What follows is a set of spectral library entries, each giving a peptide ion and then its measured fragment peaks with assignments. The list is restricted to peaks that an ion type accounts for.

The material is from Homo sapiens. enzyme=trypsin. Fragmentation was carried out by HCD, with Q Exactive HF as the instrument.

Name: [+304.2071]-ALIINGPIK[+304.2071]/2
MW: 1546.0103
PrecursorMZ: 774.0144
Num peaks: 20
305.215 30 cleaved tag
348.257 17 a1
376.252 83 b1
451.321 93 y1
461.340 9 a2
489.337 100 b2
574.426 15 a3
602.421 100 b3
661.458 38 y3
715.505 45 b4
718.479 62 y4
765.505 15 precursor-NH3^2
815.496 11 y5-NH3
829.551 31 b5
832.523 58 y5
886.570 19 b6
945.608 36 y6
1058.692 14 y7
1096.705 11 b8
1171.776 9 y8
Reliability: very strong